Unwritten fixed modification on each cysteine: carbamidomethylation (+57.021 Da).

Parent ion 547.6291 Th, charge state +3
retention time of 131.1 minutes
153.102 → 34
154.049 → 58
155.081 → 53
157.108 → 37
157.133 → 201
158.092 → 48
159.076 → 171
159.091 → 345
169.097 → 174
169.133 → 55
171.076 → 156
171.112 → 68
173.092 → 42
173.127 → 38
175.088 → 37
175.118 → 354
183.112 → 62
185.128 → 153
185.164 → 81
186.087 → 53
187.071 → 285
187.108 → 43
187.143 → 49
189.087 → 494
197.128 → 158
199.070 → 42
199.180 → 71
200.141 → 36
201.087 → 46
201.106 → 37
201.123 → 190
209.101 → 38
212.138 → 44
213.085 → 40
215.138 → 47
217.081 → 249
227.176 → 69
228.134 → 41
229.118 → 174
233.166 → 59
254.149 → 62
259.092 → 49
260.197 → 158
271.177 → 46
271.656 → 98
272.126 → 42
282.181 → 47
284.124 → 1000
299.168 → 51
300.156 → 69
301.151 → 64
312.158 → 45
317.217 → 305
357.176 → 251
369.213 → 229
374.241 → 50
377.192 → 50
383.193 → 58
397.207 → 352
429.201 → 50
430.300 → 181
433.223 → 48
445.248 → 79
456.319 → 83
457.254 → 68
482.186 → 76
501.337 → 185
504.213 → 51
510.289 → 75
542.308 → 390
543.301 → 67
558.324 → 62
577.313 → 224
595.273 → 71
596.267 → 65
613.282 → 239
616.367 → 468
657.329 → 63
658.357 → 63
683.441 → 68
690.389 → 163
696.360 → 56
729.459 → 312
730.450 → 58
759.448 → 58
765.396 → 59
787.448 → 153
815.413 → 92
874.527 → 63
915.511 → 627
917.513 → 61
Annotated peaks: y2 +IK = 260.20; y3 +G = 317.22; y4 +L = 430.30; y5 +A = 501.34; y6 +D = 616.37; y7 +I = 729.46; y9 +GE = 915.51; b2 +SE = 217.08; b6 = 613.28; b2-H2O = 199.07; b5-H2O = 482.19; b6-H2O = 595.27; a2 = 189.09; int. PAD = 284.12; int. ADL = 300.16; int. DALG = 357.18; int. PADL = 397.21; int. PADLI = 510.29
Suggested sequence: SEPADLIGEIDALGIK [50%]; or SEPADLLGEIDALGIK [50%]
I/L variants: identical fragment masses.
Neutral mass: 1639.865 Da

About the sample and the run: The study's record names Alteromonas macleodii and Ruegeria pomeroyi DSS-3. Sample conditions: strain: DSS-3; material: cells; medium: glucose + acetate. Protein digestion was performed with trypsin. Instrument used: Orbitrap Fusion.